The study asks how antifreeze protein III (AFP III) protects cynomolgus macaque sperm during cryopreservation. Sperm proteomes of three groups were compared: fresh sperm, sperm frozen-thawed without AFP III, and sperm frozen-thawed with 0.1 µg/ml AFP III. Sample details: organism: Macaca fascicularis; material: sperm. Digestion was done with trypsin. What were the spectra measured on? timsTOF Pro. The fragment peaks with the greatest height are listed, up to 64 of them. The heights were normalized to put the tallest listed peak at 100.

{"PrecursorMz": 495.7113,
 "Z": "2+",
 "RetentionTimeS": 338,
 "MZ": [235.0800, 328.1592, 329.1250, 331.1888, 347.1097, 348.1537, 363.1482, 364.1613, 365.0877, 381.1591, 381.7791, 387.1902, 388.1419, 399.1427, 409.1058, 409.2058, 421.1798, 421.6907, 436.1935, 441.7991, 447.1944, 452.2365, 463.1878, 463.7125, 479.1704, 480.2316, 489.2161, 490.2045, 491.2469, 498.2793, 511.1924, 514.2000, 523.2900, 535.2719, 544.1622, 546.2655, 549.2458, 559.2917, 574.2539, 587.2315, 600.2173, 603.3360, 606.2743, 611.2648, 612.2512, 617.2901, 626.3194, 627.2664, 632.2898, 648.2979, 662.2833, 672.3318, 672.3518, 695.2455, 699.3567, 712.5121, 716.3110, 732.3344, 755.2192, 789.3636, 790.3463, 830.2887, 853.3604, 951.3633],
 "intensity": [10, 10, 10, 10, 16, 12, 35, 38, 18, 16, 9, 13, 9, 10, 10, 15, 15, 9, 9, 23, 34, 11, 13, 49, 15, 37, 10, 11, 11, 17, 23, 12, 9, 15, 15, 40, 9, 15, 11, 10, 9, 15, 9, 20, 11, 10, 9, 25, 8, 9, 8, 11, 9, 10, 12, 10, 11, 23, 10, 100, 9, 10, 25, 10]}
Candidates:
  HGWVM[+15.9949]C[+57.0215]GK | 35%
  something unlisted | 65%
Precursor neutral mass: 989.408 Da
Fragment matches: 789.3636 y7-CH4SO, 463.7125 parent-CH4SO^2, 546.2655 y5-CH4SO, 364.1613 y3, 480.2316 b4, 363.1482 b3-H2O, 447.1944 y4-CH4SO, 627.2664 b5, 853.3604 y7, 511.1924 y4, 381.1591 b3, 452.2365 a4